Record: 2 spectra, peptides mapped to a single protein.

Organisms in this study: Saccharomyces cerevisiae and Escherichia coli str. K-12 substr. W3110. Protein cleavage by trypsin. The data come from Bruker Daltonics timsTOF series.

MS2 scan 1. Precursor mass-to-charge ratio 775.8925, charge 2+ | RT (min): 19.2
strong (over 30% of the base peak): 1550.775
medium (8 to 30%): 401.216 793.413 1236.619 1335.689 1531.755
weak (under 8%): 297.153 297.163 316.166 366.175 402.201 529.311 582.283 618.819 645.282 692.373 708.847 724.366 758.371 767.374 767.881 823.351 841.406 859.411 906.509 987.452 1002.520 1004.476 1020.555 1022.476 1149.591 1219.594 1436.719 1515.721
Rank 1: NTVSENLTYKPER
Posterior probability: 99%
Fragment annotation:
b3-H2O	297.153
y3	401.216
b4	402.201
y4	529.311
y10^2	618.819
b6	645.282
y5	692.373
b7	758.371
precursor-NH3^2	767.374
precursor-NH3^2 iso1	767.881
y6	793.413
b8-H2O	841.406
b8	859.411
y7	906.509
y8-H2O	1002.520
b9-H2O	1004.476
y8	1020.555
b9	1022.476
y9	1149.591
y10-NH3	1219.594
y10	1236.619
y11	1335.689
y12	1436.719
precursor	1550.775

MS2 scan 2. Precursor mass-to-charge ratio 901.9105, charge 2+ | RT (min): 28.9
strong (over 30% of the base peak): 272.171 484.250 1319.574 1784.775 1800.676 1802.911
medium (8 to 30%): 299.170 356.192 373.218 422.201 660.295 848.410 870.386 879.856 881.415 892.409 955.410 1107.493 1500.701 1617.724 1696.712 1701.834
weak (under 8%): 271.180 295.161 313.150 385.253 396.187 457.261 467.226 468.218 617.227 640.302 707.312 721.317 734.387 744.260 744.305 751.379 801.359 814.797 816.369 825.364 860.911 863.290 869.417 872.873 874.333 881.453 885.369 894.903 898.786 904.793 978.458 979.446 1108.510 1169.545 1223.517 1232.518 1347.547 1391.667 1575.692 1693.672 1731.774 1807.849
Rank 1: ANLGQPDEEDYDAIPR
Posterior probability: 99%
Fragment annotation:
a3	271.180
y2	272.171
b3	299.170
b4	356.192
y3	385.253
b5-NH3	467.226
b5	484.250
y11^2	660.295
y6	734.387
y13-NH3^2	744.305
b8	825.364
y8	978.458
y9	1107.493
b11	1232.518
y11	1319.574
b12	1347.547
y14	1617.724
y15	1731.774

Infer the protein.
Argininosuccinate synthase (argG, Q8X9M0, Escherichia coli).

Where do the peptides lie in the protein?
ANLGQPDEEDYDAIPR (43-58), NTVSENLTYKPER (374-386).

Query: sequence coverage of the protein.
The covered part amounts to 29 of 447 residues (6%).